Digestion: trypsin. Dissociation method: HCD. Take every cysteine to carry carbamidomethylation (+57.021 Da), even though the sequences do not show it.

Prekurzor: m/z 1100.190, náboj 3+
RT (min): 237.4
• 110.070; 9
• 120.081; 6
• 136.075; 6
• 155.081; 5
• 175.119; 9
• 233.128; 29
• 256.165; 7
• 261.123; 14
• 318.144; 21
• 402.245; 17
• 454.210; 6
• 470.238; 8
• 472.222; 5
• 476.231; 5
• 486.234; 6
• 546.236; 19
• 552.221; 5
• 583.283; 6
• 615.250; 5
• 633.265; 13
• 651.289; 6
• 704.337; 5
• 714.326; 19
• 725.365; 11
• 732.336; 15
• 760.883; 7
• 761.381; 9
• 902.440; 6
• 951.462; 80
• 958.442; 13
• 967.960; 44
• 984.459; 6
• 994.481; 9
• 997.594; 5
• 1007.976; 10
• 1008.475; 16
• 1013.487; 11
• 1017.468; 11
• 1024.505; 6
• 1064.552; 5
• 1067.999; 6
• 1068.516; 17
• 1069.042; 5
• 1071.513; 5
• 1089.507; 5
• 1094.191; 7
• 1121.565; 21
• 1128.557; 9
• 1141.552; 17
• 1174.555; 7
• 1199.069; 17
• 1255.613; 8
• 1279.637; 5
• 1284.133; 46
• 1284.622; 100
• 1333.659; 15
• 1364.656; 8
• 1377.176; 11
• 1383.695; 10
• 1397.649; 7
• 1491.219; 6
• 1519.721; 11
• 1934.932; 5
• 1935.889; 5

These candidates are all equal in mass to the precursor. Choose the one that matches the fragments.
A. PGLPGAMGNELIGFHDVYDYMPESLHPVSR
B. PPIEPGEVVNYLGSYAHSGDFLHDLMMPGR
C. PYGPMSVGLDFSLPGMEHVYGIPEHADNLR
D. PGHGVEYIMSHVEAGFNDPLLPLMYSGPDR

Option C. Matching the b and y ions to the spectrum gives 2 for A, 2 for B, 33 for C and 4 for D.

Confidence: 99%
Fragment assignments:
y1+ 175.119
y3+ 402.245
y6+ 725.365
y8+ 951.462
y8++ 476.231
y9+ 1064.552
y10+ 1121.565
y11+ 1284.622
y12+ 1383.695
y13++ 760.883
y17+ 1934.932
y17++ 967.960
y18++ 1024.505
y20++ 1141.552
y21++ 1199.069
y22++ 1255.613
y23++ 1284.133
y24++ 1333.659
y25++ 1377.176
y27++ 1491.219
y27+++ 994.481
y28++ 1519.721
y28+++ 1013.487
b2+ 261.123
b3+ 318.144
b5+ 546.236
b6+ 633.265
b7+ 732.336
b9+ 902.440
b10+ 1017.468
b13+ 1364.656
b18++ 958.442
b19++ 1007.976
b20++ 1089.507
b22++ 1174.555
b6-H2O+ 615.250
b7-H2O+ 714.326
a2+ 233.128
a7+ 704.337
parent-H2O+++ 1094.191
int GP 155.081
int PMSVG 472.222
int PGMEH 552.221
int PGMEHV 651.289
H immonium 110.070
F immonium 120.081
Y immonium 136.075
y13++ isotope 761.381
b19++ isotope 1008.475